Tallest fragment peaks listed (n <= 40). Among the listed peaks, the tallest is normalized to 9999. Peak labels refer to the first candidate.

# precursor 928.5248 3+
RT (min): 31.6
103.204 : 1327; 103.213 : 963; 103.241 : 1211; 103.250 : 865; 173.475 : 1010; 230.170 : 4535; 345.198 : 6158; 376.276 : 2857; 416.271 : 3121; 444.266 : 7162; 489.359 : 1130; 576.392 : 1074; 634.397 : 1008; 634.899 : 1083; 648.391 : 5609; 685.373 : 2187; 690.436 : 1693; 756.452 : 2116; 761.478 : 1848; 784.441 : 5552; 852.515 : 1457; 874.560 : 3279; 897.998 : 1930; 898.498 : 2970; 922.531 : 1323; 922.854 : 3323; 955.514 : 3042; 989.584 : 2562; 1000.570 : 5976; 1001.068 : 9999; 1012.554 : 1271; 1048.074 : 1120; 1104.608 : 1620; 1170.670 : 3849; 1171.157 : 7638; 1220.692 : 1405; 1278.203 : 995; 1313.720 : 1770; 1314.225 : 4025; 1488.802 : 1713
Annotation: y1 at 376.276, y2 at 489.359, y3 at 576.392, y4 at 690.436, y5 at 761.478, y6 at 874.560, y7 at 989.584, y8 at 1104.608, y11 at 1488.802, y14++ at 1000.570, b1 at 345.198, b2 at 444.266, b5 at 685.373, b6 at 784.441, b9++ at 648.391, b13++ at 897.998, b14++ at 955.514, a2 at 416.271, prec-H2O+++ at 922.531, prec-NH3+++ at 922.854, cleaved tag at 230.170, b13++ 13C at 898.498, y14++ 13C at 1001.068
Top hit: (+229.16)-DVPSGVPGK(+229.16)PTWDDLANSLK(+229.16) - near certain, 99%
PTMs: a TMT 6/10/11-plex tag on the N-terminus, a TMT 6/10/11-plex tag on K9 and a TMT 6/10/11-plex tag on K20
Matched intensity: 71%
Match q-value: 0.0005
Order taken from the database: P3-G5, P7-K9, P10-W12

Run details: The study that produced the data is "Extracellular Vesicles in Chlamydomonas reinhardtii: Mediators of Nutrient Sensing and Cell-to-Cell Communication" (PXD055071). The sample was taken from Chlamydomonas reinhardtii. The sample: material: extracellular vesicles from culture medium. The protease here was trypsin. MS instrument: Orbitrap Fusion | fragmentation: HCD.